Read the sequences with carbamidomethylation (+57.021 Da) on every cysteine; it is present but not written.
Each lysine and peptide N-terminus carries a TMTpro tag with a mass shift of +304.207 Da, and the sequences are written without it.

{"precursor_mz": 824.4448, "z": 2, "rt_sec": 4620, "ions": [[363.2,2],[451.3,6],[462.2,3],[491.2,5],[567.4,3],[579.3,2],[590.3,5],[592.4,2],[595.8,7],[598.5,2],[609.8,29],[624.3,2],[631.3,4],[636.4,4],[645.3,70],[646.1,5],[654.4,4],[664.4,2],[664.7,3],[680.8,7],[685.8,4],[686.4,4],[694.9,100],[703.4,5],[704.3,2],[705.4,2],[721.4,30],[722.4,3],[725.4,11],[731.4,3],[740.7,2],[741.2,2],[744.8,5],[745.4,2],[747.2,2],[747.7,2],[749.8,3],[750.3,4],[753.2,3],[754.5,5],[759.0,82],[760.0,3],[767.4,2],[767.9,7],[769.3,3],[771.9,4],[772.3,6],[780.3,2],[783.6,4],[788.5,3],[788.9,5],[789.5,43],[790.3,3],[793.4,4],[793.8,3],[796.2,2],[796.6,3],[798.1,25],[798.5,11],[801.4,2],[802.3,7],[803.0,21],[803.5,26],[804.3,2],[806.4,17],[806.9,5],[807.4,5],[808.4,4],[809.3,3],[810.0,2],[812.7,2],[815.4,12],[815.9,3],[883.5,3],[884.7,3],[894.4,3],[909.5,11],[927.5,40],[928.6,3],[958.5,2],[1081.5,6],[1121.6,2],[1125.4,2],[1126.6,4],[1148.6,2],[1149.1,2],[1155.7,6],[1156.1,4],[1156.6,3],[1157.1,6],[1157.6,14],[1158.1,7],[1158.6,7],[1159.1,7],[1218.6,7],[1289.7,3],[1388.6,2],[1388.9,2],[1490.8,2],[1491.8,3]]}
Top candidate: WYATTPGHAVQL (very strong, 99%)
PTMs: only the fixed ones
Molecular formula: C71[13C]7H115N17[15N]2O20
Monoisotopic mass: 1646.8741 Da
Share of listed intensity explained: 54%
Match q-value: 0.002
Peptide ends: one end was not made by the enzyme
Fragment annotation: 491.2 b1, 567.4 y5, 579.3 y11^2, 609.8 b8^2, 636.4 b2-18, 645.3 b9^2, 654.4 b2, 694.9 b10^2, 703.4 y7-18, 721.4 y7, 722.4 y7 isotope, 725.4 b3, 759.0 b11^2, 798.5 a4, 815.4 prec-18^2, 909.5 b5-18, 927.5 b5, 928.6 b5 isotope, 1081.5 b7, 1157.6 y11, 1218.6 b8, 1289.7 b9

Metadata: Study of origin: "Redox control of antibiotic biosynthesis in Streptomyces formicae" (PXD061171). Sample origin: Streptomyces formicae. Conditions of this sample: material: whole-cell biomass; medium: SFM agar; time: 5 days growth. Cleavage enzyme: trypsin. Note that the data were acquired on Orbitrap Eclipse with CID fragmentation. Expect fragment mass errors of up to 0.5 m/z.